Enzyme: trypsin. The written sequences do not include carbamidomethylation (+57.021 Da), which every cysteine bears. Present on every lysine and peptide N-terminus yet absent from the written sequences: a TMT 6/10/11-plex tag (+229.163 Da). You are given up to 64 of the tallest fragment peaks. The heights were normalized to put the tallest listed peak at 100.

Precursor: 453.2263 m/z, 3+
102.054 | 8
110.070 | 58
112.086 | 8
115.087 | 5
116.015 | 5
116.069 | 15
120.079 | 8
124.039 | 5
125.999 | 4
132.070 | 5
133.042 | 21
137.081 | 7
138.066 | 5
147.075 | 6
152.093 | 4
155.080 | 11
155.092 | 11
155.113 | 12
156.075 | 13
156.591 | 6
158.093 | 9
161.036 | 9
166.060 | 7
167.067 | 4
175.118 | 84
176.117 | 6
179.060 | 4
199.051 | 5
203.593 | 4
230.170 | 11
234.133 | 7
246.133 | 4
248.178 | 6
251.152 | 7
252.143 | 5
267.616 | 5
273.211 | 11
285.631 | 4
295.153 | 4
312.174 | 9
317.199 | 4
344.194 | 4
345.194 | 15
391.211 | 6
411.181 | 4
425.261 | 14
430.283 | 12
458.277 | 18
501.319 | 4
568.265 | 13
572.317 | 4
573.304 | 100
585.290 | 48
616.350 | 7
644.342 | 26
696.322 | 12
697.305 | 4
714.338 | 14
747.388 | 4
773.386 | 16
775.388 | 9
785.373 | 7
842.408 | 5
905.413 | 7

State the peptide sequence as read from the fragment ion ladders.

The neutral mass is 1356.657 Da for the 3+ precursor at m/z 453.2263.

The y ladder begins at 19.018 (water plus a proton) and is read from the C-terminus:
y1 175.118: +156.100 = R
y2 312.174: +137.056 = H
y3 425.261: +113.087 = L/I
y4 585.290: +160.029 = C(+57.02)
y5 714.338: +129.048 = E
y6 785.373: +71.035 = A
Difference between MH+ and the last y ion: 572.29 = a stretch of undetermined residues

Start at 1.007 (a proton) and follow the b series from the N-terminus:
b1 345.194: +344.187 = D with the terminal +229.16
b2 458.277: +113.083 = L/I
b3 573.304: +115.027 = D
b4 644.342: +71.038 = A
b5 773.386: +129.044 = E

The spectrum is assigned to DLDAECLHR, calculated mass 1356.666 Da. The steps do not tell L from I, so the letters chosen there are not shown by the ladders.

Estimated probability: 0.99
Assignments:
175.118: y1 +R
312.174: y2 +H
156.591: y2++
425.261: y3 +L
585.290: y4 +C
714.338: y5 +E
785.373: y6 +A
345.194: b1 +D
458.277: b2 +L
573.304: b3 +D
644.342: b4 +A
773.386: b5 +E
158.093: y1-NH3
295.153: y2-NH3
568.265: y4-NH3
696.322: y5-H2O
697.305: y5-NH3
317.199: a1
430.283: a2
616.350: a4
411.181: int(CLH)
102.054: immonium E
110.070: immonium H
112.086: immonium R-NH3
133.042: immonium C(cam)
230.170: intact tag